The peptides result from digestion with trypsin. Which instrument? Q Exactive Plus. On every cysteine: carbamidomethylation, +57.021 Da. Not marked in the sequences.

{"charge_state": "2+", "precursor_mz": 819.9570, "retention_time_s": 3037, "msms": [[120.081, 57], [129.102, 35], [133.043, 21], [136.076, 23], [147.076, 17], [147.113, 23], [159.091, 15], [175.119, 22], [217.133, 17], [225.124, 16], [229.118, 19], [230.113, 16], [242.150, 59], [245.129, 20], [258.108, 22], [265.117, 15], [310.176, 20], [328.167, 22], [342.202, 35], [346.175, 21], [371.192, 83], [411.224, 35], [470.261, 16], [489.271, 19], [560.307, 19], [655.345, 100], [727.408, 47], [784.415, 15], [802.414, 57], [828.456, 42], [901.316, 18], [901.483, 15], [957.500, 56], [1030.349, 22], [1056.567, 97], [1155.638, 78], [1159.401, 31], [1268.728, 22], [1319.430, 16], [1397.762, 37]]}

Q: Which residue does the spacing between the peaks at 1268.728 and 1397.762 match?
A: A residue mass of 129.043, that of glutamate (E), matches the observed gap of 129.034.

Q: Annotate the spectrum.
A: y1 (175.119), b2-17 (225.124), internal VE (229.118), internal QE-28 (230.113), b2 (242.150), internal QE (258.108), internal EIV (342.202), b3 (371.192), internal QEIV (470.261), y7 (727.408), y8 (828.456), y9 (957.500), y10 (1056.567), y11 (1155.638), y12 (1268.728), y13 (1397.762)

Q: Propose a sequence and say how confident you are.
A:
  IQEIVVETPALAAER, probability 99%